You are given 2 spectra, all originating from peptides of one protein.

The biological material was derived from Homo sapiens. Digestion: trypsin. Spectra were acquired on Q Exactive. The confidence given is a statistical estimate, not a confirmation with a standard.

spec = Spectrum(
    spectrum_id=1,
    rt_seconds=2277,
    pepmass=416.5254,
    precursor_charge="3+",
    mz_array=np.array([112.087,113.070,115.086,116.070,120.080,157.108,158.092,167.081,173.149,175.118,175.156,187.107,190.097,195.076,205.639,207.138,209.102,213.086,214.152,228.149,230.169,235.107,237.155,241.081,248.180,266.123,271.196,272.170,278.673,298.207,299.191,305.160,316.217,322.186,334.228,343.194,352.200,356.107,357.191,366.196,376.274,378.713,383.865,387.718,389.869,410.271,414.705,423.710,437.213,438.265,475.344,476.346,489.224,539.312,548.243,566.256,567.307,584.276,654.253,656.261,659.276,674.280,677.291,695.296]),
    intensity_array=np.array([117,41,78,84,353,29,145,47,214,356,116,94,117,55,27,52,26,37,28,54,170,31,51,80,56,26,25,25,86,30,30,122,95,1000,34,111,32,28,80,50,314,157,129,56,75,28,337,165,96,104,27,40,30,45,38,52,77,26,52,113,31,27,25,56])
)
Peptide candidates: {"(tmt)-S(ph)REEDFR": "high"}
Assignments: 322.186 is y2, 175.118 is y1, 120.080 is F immonium, 414.705 is b5-H3PO4²⁺, 230.169 is tag ion, 158.092 is y1-NH3, 383.865 is precursor-H3PO4³⁺, 305.160 is y2-NH3, 112.087 is R-NH3 immonium, 437.213 is y3, 357.191 is b4-H3PO4²⁺, 695.296 is y5, 228.149 is b2-H3PO4²⁺, 566.256 is y4, 548.243 is y4-H2O, 157.108 is y1-H2O, 677.291 is y5-H2O

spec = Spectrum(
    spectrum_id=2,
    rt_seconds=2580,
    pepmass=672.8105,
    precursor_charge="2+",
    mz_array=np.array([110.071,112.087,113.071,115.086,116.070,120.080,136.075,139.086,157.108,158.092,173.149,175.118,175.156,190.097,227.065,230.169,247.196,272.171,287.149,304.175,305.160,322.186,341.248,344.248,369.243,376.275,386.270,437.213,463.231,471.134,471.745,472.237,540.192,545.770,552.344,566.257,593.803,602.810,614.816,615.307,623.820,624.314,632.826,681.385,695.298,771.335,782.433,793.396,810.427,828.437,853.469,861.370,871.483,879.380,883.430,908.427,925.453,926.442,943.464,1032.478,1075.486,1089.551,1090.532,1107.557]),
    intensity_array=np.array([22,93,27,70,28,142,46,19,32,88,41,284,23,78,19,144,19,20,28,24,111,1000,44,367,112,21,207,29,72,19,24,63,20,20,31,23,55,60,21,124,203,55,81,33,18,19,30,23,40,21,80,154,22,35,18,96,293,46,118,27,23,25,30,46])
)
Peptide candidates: {"(tmt)-RPS(ph)EEDFR": "high"}
Assignments: 322.186 is y2, 925.453 is b6-H3PO4, 175.118 is y1, 386.270 is b1, 623.820 is precursor-H3PO4²⁺, 861.370 is y7-H3PO4, 230.169 is tag ion, 120.080 is F immonium, 305.160 is y2-NH3, 112.087 is R-NH3 immonium, 158.092 is y1-NH3, 463.231 is b6-H3PO4²⁺, 810.427 is b5-H3PO4, 681.385 is b4-H3PO4, 157.108 is y1-H2O, 552.344 is b3-H3PO4, 437.213 is y3, 304.175 is y2-H2O, 566.257 is y4, 695.298 is y5

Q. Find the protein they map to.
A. RNA-binding protein 12B (RBM12B, Q8IXT5).

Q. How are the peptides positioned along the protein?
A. RPSEEDFR (589-596), SREEDFR (798-804).

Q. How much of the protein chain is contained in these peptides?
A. 15 of its 1001 residues (1%).